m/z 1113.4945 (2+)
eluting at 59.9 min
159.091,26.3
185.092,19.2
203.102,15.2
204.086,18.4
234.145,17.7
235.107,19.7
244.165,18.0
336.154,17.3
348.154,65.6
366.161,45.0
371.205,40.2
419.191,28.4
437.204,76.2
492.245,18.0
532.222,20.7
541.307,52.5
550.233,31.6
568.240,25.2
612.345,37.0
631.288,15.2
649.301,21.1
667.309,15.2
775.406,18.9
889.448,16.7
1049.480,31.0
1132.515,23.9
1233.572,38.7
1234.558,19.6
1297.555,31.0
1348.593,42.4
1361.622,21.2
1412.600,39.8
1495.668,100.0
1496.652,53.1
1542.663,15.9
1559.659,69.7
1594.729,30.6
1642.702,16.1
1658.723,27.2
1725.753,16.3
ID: TTYAMVFDTM[Oxidation]C[Carbamidomethyl]NYAGLHSK (probable)
Mods: oxidation on M10 and carbamidomethylation on C11 | Formula: C96H144N24O31S3 | Precursor mass error: +6.9 ppm | Bonds covered: 14 of 18 | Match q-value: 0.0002 | Protein match: Transglutaminase-like domain-containing protein (DPMN_165243, A0A9D4EVQ6) | Position in protein: 719-737
Ions assigned:
159.091,26.3 [unassigned]
185.092,19.2 [b2-H2O+]
203.102,15.2 [b2+]
204.086,18.4 [unassigned]
234.145,17.7 [y2+]
235.107,19.7 [internal YA]
244.165,18.0 [unassigned]
336.154,17.3 [internal TYA]
348.154,65.6 [b3-H2O+]
366.161,45.0 [b3+]
371.205,40.2 [y3+]
419.191,28.4 [b4-H2O+]
437.204,76.2 [b4+]
492.245,18.0 [unassigned]
532.222,20.7 [unassigned]
541.307,52.5 [y5+]
550.233,31.6 [b5-H2O+]
568.240,25.2 [b5+]
612.345,37.0 [y6+]
631.288,15.2 [unassigned]
649.301,21.1 [b6-H2O+]
667.309,15.2 [b6+]
775.406,18.9 [y7+]
889.448,16.7 [y8+]
1049.480,31.0 [y9+]
1132.515,23.9 [y10-CH4SO+]
1233.572,38.7 [unassigned]
1234.558,19.6 [unassigned]
1297.555,31.0 [y11+]
1348.593,42.4 [y12-CH4SO+]
1361.622,21.2 [unassigned]
1412.600,39.8 [y12+]
1495.668,100.0 [unassigned]
1496.652,53.1 [unassigned]
1542.663,15.9 [unassigned]
1559.659,69.7 [y13+]
1594.729,30.6 [y14-CH4SO+]
1642.702,16.1 [unassigned]
1658.723,27.2 [y14+]
1725.753,16.3 [unassigned]

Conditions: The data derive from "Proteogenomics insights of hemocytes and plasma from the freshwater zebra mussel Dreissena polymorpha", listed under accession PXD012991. Sample organism: Dreissena polymorpha. Protease: trypsin. Measurements were performed with Q Exactive as the instrument.